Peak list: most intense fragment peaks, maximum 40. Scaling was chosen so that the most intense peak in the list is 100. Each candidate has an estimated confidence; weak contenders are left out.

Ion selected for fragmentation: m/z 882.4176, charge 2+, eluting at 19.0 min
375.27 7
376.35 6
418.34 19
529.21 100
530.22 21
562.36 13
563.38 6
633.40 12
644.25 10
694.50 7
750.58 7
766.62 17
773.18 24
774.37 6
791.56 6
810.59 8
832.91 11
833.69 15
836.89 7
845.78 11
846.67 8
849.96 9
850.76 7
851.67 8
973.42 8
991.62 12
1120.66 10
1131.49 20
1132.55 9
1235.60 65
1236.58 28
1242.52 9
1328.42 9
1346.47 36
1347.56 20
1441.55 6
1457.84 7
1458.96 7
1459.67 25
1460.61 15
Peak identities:
529.21,y4
644.25,y5 +D
773.18,y6 +E
973.42,y8 +AE
1131.49,y10 +GT
1346.47,y12 +SQ
418.34,b1 +[+304.2054]-L
633.40,b3 +SQ
791.56,b5 +GT
991.62,b7 +AE
1120.66,b8 +E
1235.60,b9 +D
375.27,y3-NH3
1242.52,y11-NH3
530.22,y4 isotope
1132.55,y10 isotope
1236.58,b9 isotope
1347.56,y12 isotope
Candidates:
1. [+304.2054]-LSQGTAEEDHGC[+57.0215]R | 99%
Modifications: an iTRAQ 8-plex tag on the N-terminus and carbamidomethylation on C12; Matched intensity: 66%; Bond coverage: 6 of 12; Neutral mass: 1762.821 Da; Order not fixed by the main ion series: S2-Q3, G4-T5, A6-E7, H10-R13

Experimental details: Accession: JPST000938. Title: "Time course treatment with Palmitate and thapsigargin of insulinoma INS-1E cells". Organism: Rattus rattus. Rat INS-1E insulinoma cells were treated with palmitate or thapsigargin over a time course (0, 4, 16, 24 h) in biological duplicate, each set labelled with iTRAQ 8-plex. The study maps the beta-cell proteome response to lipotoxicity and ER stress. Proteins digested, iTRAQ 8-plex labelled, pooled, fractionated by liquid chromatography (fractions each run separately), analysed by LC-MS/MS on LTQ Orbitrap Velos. Sample conditions: material: INS-1E insulinoma cells; strain: INS-1E. Proteolytic enzyme: trypsin. MS instrument: LTQ Orbitrap Velos | fragmentation: CID. Fragment masses are of low resolution, good to about 0.5 m/z.